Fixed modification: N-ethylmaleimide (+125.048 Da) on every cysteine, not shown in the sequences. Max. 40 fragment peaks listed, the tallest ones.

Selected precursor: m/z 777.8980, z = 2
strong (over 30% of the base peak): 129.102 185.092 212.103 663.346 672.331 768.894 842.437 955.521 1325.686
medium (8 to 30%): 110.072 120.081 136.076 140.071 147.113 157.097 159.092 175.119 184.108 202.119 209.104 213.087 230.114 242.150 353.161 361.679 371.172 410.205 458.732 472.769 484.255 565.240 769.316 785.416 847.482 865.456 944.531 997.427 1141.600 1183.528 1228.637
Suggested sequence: QTPSWLGLPNNAEK
How sure: confident
Modifications: none | Mass error: -1.5 ppm | Matched intensity: 67% | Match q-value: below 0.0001 | From protein: Dynein heavy chain, cytoplasmic (Dhc64C, P37276) | Position in protein: 4304-4317 | Protein's organism: Drosophila melanogaster | Neutral mass: 1553.781 Da | Residues the ladder does not order: Q1-T2, P9-E13
Fragment annotation: 147.11 [y1]; 672.33 [y6]; 785.42 [y7]; 842.44 [y8]; 955.52 [y9]; 1141.60 [y10]; 1228.64 [y11]; 1325.69 [y12]; 663.35 [y12++]; 230.11 [b2]; 129.10 [y1-H2O]; 212.10 [b2-H2O]; 213.09 [b2-NH3]; 865.46 [b8-H2O]; 202.12 [a2]; 768.89 [prec-H2O++]; 157.10 [int(PS-CO)]; 185.09 [int(PS)]; 353.16 [int(PSW-H2O)]; 371.17 [int(PSW)]; 484.26 [int(PSWL)]; 159.09 [Imm-W]

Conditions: Source organism: Drosophila melanogaster. Sample details: strain: S2R+; material: cells; genotype: control knockdown (lacZ dsRNA). Digestion enzyme: trypsin. Acquisition details: instrument Q Exactive Plus, fragmentation HCD.